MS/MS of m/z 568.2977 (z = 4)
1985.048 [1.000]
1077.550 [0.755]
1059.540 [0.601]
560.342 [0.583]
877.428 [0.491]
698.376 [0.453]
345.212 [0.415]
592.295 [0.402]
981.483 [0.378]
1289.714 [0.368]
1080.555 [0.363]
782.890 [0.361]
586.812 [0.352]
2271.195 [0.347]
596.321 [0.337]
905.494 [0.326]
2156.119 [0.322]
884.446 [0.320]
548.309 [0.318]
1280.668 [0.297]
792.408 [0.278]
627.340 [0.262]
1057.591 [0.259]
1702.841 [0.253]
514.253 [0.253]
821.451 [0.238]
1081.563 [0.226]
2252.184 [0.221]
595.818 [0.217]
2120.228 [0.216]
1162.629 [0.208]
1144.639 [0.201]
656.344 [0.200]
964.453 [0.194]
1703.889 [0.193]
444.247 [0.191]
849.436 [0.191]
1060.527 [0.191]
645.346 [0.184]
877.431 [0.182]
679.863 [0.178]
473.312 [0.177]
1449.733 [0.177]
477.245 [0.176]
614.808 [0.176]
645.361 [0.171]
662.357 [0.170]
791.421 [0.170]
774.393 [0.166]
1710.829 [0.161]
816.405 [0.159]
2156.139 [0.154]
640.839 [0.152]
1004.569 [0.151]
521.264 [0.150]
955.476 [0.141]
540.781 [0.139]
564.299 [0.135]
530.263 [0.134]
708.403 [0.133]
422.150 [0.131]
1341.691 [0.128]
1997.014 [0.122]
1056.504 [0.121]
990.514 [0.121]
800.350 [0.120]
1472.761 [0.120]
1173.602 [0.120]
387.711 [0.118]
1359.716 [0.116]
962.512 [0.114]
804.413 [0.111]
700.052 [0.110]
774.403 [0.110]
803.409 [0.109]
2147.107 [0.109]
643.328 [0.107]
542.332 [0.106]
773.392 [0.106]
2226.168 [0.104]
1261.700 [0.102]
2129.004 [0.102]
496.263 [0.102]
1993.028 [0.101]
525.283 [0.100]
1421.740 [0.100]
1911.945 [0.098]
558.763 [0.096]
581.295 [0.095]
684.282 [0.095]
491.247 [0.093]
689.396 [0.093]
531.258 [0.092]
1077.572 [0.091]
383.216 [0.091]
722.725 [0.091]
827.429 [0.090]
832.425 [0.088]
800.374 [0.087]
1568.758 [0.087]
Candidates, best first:
#1 DGINSRPHISIVC[Carbamidomethyl]NFSKPTK, 99%
PTMs: carbamidomethylation on C13
Formula: C98H160N30O30S
Error: -0.9 ppm
Matched intensity: 46%
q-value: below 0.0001
From protein: oligopeptidase A (D1632_06340, A0A3M7LB48)
Position in protein: 430-449
Protein's organism: Chryseobacterium nematophagum
Neutral mass: 2269.162 Da
Fragment annotation:
- 345.21: y3
- 473.31: y4
- 560.34: y5
- 821.45: y7
- 981.48: y8
- 491.25: y8 2+
- 1080.56: y9
- 540.78: y9 2+
- 1280.67: y11
- 640.84: y11 2+
- 1985.05: y17
- 662.36: y17 3+
- 700.05: y18 3+
- 643.33: b6
- 877.43: b8
- 990.51: b9
- 1077.55: b10
- 595.82: b11 2+
- 1289.71: b12
- 645.35: b12 2+
- 1449.73: b13
- 1710.83: b15
- 542.33: y5-H2O
- 689.40: y6-H2O
- 964.45: y8-NH3
- 1059.54: b10-H2O
- 1060.53: b10-NH3
- 530.26: b10-H2O 2+
- 1173.60: b11-NH3
- 586.81: b11-H2O 2+
- 773.39: b14-H2O 2+
- 849.44: a8
- 1261.70: a12
- 1421.74: a13
- 422.15: internal-C[Carbamidomethyl]NF
- 477.25: internal-NFSK
- 1081.56: y9 13C
Probable co-eluting peptide: SQM[Oxidation]LTATAGEAIMAHR, 3+, precursor 568.61. Ions: y3 383.22, y5 627.34, y6 698.38, y8 884.45, y9 955.48, y13 1341.69

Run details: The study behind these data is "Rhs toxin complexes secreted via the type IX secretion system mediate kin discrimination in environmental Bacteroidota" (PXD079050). The material is from Chryseobacterium nematophagum. Experimental condition: material: culture supernatant (secreted proteins); time: overnight culture; extract: TCA precipitation. Digest: trypsin. The measurements were made on timsTOF HT.